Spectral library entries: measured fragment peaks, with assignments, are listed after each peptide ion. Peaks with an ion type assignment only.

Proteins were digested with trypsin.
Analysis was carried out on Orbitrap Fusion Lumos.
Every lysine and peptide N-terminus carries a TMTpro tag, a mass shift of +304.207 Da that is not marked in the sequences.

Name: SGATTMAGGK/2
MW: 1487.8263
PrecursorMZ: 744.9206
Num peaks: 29
305.214 27 tag ion
364.252 9 a1
392.246 44 b1
449.268 20 b2
451.320 33 y1
492.310 18 a3
508.341 38 y2
520.305 48 b3
565.363 100 y3
593.356 7 a4
603.341 6 b4-H2O
621.353 44 b4
636.400 87 y4
694.402 7 a5
704.388 20 b5-H2O
722.400 64 b5
735.913 33 parent-H2O^2
767.440 50 y5
825.450 14 a6
835.431 23 b6-H2O
853.441 71 b6
868.490 42 y6
896.479 9 a7
924.477 73 b7
969.535 37 y7
981.498 26 b8
1038.513 20 b9
1040.572 12 y8
1097.595 43 y9
Confidence: confident, 99%